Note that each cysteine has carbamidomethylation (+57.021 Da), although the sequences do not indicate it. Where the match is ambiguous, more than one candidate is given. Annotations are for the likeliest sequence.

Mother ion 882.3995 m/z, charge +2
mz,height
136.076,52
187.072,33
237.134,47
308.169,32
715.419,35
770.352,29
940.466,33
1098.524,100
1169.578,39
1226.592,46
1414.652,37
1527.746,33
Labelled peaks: 770.35 (y6), 940.47 (y8 +GI), 1098.52 (y10 +GT), 1169.58 (y11 +A), 1226.59 (y12 +G), 1414.65 (y14 +ST), 187.07 (b2 +GE), 136.08 (Y immonium)
Possible peptides:
  GEYSTGAGTGIDVYSMR | fairly high, 90%
Modifications: none | Formula: C74H114N20O28S | Calculated monoisotopic mass: 1762.7832 Da | Mass error: +0.7 ppm | Backbone bonds with an ion: 7 of 16 | Observed mass: 1762.784 Da | Residues the ladder does not order: G1-E2, S4-T5, G8-T9, G10-I11, D12-R17

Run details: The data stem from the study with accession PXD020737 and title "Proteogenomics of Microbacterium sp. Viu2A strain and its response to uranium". This one is from Microbacterium sp. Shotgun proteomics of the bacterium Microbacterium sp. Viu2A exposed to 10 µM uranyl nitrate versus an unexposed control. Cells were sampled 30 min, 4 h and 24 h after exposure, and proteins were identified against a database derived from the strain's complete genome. Sample conditions: strain: Viu2A. The enzyme used for digestion was trypsin. Acquired on Q Exactive HF.